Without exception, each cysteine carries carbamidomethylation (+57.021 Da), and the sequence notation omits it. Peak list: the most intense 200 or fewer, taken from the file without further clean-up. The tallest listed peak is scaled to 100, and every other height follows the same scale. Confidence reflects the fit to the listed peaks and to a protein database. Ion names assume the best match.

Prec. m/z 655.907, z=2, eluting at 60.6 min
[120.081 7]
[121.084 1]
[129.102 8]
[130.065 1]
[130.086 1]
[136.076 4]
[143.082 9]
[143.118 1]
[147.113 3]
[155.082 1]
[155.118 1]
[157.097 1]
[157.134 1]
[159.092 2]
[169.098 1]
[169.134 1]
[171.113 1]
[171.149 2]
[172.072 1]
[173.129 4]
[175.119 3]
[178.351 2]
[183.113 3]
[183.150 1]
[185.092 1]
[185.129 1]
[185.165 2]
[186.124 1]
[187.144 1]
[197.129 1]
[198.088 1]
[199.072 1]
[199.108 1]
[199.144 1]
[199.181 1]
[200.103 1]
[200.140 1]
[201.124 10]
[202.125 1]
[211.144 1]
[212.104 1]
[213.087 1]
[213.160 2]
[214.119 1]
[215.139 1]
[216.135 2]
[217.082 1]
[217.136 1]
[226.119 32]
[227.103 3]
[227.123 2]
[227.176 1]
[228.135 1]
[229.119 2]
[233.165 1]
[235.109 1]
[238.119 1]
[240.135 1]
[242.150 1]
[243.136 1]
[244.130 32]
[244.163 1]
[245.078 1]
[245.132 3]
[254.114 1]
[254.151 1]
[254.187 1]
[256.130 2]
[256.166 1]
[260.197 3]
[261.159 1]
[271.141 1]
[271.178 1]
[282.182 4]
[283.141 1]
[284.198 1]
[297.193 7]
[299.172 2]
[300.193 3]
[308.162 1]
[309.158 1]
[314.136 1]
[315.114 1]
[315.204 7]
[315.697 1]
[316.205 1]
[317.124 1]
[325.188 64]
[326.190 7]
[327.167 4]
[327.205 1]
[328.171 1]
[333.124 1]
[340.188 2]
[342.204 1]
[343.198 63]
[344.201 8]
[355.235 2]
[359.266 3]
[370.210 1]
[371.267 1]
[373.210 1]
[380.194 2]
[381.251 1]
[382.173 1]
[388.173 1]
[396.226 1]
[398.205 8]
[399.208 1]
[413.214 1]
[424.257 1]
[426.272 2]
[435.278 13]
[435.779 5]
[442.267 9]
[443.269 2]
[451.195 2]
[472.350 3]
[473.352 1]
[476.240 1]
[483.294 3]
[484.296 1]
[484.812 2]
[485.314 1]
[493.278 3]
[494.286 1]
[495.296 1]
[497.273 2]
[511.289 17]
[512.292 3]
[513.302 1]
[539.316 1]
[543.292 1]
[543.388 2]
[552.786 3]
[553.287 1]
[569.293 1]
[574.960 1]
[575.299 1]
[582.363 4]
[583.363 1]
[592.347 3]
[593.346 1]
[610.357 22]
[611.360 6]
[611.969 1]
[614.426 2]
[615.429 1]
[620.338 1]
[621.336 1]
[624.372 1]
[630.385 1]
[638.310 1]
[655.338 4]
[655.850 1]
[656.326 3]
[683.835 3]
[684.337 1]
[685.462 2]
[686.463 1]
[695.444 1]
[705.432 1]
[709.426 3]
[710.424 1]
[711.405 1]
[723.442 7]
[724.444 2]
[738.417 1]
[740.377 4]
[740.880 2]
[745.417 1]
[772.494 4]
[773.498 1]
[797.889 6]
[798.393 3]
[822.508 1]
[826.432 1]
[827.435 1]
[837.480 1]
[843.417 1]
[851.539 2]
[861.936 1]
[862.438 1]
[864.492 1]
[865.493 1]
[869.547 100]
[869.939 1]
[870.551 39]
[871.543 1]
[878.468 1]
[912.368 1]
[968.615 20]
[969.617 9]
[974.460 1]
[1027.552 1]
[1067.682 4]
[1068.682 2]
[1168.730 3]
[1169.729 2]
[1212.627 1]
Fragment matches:
147.113  y1
260.197  y2
359.266  y3
472.350  y4
543.388  y5
614.426  y6
685.462  y7
772.494  y8
869.547  y9
435.278  y9²⁺
968.615  y10
484.812  y10²⁺
1067.682  y11
1168.730  y12
143.082  b1
244.130  b2
343.198  b3
442.267  b4
539.316  b5
129.102  y1-H2O
130.086  y1-NH3
851.539  y9-H2O
426.272  y9-H2O²⁺
226.119  b2-H2O
325.188  b3-H2O
424.257  b4-H2O
216.135  a2
315.204  a3
157.097  int. PS-CO
157.134  int. AL-CO
169.134  int. VP-CO
171.149  int. VV-CO
173.129  int. TV-CO
183.113  int. TV-H2O
185.092  int. PS
185.129  int. AL
185.165  int. LV-CO
197.129  int. VP
199.144  int. VV
201.124  int. TV
213.160  int. LV
214.119  int. AAA
238.119  int. PSA-H2O
256.130  int. PSA
256.166  int. AAL
282.182  int. TVV-H2O
284.198  int. ALV
300.193  int. TVV
327.167  int. PSAA
327.205  int. AAAL
355.235  int. AALV
398.205  int. PSAAA
511.289  int. PSAAAL
202.125  int. TV M+1
227.123  b2-H2O M+1
245.132  b2 M+1
316.205  a3 M+1
326.190  b3-H2O M+1
328.171  int. PSAA M+1
344.201  b3 M+1
399.208  int. PSAAA M+1
435.779  y9²⁺ M+1
443.269  b4 M+1
473.352  y4 M+1
485.314  y10²⁺ M+1
512.292  int. PSAAAL M+1
615.429  y6 M+1
686.463  y7 M+1
773.498  y8 M+1
870.551  y9 M+1
969.617  y10 M+1
1068.682  y11 M+1
1169.729  y12 M+1
Best match: [+43.0058]-VTVVPSAAALVIK
Match confidence: 90%
Not ruled out: none
Intensity explained: 74% | Bonds covered: 12 of 12

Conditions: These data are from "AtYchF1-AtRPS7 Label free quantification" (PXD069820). In terms of species, the sample is from Arabidopsis thaliana. The sample: material: whole seedlings; time: 11 days old. The digesting enzyme was trypsin. MS/MS on Orbitrap Fusion Lumos, fragmentation by HCD.